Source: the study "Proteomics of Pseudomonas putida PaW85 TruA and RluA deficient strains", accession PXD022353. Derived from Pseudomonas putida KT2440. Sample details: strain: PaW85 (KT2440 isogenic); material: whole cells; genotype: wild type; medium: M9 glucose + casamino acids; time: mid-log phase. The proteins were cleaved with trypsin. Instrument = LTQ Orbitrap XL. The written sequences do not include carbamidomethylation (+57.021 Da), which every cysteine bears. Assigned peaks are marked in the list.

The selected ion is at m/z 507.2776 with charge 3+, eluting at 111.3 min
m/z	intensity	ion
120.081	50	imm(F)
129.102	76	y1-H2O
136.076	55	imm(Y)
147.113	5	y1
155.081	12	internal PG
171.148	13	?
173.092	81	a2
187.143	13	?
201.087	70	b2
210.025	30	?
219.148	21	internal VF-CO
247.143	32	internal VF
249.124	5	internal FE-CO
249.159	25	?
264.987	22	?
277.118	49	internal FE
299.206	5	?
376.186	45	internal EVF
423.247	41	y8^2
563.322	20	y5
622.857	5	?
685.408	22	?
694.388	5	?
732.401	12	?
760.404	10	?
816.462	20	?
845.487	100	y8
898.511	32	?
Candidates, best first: {"AEVFEVPGKPGVYK": "90%"}
PTMs: none
Elemental formula: C72H110N16O20
Calculated mass: 1518.8082 Da
Mass error: +1.8 ppm
Explained intensity: 76%
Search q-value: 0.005
From protein: Uricase/urate oxidase (puuD, Q88IA0)
Species: Pseudomonas putida